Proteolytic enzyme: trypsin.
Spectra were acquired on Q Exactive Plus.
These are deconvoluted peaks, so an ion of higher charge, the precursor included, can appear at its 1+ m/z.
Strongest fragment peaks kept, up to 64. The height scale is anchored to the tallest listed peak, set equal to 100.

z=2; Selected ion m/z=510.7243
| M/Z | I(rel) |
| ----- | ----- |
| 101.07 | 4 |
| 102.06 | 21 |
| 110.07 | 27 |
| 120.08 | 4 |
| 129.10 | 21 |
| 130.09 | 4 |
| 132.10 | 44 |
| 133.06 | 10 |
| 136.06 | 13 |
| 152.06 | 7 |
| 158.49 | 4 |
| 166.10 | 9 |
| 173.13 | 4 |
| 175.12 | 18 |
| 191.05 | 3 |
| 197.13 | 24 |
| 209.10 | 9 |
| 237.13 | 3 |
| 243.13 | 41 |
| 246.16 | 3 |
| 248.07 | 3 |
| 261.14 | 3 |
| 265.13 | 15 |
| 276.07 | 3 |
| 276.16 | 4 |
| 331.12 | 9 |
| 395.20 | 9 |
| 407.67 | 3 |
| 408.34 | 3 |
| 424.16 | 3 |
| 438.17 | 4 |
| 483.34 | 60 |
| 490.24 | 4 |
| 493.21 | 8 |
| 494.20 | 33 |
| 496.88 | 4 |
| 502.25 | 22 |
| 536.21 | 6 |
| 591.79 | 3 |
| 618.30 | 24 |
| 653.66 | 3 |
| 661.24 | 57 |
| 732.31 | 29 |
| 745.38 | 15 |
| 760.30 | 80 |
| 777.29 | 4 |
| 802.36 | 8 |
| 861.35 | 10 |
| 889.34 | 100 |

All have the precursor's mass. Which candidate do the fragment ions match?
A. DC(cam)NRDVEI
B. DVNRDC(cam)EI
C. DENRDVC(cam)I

Option A, DC(cam)NRDVEI.

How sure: 0.95
Peak identities:
889.34: b7
760.30: b6
661.24: b5
132.10: y1
243.13: y2-H2O
732.31: a6
102.06: imm. E
745.38: y6
861.35: a7
331.12: b5^2
261.14: y2
248.07: a2
276.07: b2